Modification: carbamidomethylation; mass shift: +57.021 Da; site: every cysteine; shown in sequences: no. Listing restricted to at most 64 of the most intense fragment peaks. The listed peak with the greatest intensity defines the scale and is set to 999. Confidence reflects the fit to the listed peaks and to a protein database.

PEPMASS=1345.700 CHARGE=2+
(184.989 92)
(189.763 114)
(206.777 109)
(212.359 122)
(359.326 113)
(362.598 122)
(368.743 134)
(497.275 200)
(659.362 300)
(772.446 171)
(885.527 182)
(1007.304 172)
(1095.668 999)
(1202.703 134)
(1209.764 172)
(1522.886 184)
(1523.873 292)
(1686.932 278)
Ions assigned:
659.362	y5
772.446	y6 +I
885.527	y7 +I
1095.668	y9 +PL
1522.886	y13
497.275	b5-H2O
Interpretation: TAQTINDFNYGEQLPLIILANWR
Certainty: 60%

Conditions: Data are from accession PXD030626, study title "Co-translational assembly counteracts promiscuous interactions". organism=Saccharomyces cerevisiae. Conditions of this sample: material: affinity pull-down eluate. The protein sample was treated with trypsin for digestion. The instrument used was Orbitrap Fusion Lumos. Fragment peaks have been charge-reduced to 1+ wherever their charge could be determined.